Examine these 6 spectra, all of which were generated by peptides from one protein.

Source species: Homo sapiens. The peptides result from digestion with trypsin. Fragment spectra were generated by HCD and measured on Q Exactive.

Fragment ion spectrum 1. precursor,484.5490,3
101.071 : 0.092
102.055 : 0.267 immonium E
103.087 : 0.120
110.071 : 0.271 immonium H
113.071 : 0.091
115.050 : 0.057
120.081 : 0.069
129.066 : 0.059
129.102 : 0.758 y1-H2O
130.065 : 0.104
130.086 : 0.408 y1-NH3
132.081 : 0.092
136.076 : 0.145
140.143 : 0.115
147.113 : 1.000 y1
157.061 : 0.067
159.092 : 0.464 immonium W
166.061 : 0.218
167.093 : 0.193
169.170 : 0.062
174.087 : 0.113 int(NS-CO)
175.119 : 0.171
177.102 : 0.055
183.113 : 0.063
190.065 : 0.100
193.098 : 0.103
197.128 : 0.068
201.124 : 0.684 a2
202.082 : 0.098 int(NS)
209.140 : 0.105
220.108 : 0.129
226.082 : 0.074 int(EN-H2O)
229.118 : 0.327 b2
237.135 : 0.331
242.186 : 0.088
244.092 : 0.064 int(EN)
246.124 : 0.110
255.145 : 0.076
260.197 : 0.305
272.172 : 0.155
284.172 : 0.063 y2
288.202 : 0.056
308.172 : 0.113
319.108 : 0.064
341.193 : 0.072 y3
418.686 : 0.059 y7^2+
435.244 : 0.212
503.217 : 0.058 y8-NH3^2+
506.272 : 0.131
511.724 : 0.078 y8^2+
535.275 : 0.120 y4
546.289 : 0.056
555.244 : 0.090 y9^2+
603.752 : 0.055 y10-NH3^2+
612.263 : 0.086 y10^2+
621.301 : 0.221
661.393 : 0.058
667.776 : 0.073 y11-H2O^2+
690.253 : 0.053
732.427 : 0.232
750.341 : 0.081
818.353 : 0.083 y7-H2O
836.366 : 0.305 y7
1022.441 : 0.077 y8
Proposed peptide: VENSWGEDH[+57.0215]GHK
Reliability: probable

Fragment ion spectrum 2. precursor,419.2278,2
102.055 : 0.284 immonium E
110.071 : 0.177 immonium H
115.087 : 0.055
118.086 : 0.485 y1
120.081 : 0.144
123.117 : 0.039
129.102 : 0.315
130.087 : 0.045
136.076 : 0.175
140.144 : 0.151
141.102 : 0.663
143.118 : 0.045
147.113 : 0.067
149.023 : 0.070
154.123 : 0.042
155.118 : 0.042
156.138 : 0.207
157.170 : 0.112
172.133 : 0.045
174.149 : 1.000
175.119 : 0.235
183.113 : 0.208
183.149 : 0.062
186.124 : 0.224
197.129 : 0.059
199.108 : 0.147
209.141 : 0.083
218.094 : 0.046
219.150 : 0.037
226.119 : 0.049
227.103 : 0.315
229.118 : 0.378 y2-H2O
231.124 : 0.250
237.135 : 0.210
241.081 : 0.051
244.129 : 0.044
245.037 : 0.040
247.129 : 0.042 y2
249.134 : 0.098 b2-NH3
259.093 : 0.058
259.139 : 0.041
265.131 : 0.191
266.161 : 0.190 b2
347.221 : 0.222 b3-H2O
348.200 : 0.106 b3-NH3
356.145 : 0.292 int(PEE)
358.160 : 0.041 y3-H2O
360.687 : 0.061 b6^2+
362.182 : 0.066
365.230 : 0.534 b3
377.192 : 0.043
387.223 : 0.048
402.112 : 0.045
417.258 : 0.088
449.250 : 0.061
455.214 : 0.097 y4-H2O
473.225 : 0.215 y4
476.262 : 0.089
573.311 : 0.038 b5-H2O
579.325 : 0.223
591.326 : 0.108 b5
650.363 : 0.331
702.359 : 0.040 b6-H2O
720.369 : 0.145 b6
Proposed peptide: KHVPEEV
Reliability: probable

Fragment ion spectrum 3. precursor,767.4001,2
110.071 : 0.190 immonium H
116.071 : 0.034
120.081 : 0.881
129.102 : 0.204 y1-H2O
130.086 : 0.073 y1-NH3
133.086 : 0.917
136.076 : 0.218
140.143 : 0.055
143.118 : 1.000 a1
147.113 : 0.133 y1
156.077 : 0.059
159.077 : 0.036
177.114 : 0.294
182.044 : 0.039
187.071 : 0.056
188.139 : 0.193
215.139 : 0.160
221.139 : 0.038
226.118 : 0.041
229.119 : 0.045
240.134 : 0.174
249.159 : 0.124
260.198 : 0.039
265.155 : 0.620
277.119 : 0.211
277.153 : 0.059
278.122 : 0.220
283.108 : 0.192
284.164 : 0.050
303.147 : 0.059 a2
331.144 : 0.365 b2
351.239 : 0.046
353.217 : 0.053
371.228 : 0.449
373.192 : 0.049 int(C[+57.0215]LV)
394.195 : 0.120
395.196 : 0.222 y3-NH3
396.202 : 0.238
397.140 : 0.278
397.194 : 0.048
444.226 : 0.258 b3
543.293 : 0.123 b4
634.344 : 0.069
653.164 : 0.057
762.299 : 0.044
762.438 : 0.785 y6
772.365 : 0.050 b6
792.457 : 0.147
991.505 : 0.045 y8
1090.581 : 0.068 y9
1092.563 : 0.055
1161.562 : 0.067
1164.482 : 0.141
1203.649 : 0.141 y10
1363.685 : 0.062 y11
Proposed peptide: [+57.0215]-IC[+57.0215]LVNDPRPQHK
Reliability: probable

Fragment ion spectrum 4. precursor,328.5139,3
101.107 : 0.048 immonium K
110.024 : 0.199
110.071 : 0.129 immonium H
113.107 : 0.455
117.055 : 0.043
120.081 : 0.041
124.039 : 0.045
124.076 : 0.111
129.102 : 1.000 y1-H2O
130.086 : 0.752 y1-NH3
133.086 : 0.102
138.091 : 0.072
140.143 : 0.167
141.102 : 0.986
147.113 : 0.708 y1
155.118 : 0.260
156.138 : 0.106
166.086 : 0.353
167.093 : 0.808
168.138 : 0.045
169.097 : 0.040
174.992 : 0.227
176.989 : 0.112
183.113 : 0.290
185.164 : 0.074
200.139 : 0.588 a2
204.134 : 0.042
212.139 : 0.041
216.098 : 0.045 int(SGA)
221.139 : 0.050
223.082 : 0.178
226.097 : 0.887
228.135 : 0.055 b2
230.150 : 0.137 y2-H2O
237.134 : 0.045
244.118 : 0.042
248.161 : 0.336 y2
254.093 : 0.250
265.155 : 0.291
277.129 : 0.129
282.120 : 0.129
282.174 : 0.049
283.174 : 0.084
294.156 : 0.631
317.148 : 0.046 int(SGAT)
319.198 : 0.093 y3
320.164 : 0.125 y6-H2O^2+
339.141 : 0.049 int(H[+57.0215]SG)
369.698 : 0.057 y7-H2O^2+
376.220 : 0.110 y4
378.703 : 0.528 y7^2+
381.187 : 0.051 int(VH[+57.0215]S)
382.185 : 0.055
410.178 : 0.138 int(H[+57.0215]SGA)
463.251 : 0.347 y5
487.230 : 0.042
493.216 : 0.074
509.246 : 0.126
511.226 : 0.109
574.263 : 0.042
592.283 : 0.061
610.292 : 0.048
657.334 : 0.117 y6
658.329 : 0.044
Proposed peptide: NLVH[+57.0215]SGATK
Reliability: probable

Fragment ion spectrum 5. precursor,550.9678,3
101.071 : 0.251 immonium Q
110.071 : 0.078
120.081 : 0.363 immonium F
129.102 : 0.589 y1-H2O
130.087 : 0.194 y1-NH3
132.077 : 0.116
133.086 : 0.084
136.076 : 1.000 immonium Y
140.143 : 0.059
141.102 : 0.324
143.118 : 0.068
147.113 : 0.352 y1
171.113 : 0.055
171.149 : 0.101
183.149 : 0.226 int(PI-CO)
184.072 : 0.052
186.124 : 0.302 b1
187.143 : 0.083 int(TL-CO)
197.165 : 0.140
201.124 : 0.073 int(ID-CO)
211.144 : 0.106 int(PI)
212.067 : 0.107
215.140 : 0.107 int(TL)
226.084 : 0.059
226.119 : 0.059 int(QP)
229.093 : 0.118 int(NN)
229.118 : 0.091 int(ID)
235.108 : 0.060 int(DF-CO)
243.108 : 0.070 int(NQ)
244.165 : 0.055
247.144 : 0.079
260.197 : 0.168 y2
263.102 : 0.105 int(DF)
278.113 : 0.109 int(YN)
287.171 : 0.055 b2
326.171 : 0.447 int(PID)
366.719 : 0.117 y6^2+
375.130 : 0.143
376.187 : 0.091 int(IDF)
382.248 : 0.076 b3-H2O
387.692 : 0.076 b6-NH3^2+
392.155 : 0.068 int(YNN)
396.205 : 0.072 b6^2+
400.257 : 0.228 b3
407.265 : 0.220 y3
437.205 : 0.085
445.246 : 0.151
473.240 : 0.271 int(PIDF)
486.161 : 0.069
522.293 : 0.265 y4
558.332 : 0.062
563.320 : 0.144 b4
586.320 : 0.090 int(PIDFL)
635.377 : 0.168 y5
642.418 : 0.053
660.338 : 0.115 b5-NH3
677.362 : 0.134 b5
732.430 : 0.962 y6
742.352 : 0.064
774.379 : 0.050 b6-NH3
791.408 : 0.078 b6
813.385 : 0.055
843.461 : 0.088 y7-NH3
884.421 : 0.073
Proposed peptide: [+57.0215]-KTLYNNQPIDFLK
Reliability: probable

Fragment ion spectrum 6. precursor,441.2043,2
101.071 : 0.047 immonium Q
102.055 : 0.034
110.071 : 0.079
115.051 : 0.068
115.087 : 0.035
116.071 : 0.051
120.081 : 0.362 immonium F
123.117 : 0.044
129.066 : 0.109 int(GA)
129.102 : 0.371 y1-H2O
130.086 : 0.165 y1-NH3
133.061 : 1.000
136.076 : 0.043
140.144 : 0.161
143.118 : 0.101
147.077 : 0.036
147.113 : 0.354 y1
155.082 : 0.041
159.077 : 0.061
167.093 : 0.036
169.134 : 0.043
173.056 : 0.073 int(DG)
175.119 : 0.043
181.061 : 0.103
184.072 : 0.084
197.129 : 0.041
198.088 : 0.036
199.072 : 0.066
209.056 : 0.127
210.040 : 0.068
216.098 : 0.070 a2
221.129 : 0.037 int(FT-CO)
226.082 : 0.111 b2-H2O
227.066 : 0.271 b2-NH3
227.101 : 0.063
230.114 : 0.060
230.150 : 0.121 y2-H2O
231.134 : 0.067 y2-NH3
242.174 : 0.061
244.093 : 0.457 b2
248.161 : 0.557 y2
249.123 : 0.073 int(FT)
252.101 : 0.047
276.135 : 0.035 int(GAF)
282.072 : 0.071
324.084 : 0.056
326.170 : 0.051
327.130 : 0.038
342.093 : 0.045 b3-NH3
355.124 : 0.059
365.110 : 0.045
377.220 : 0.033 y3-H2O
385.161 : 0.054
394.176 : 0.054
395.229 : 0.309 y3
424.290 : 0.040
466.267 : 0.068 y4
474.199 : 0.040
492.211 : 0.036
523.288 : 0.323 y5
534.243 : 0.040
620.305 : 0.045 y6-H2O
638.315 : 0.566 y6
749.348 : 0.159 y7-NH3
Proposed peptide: DQDGAFTK
Reliability: secure

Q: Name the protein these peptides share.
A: Bleomycin hydrolase (BLMH, Q13867).

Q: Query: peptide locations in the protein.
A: NLVHSGATK (194-202), ICLVNDPRPQHK (268-279), KTLYNNQPIDFLK (297-309), DQDGAFTK (384-391), VENSWGEDHGHK (394-405), KHVPEEV (427-433).

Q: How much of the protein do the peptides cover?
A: 13%, that is 61 of 455 residues.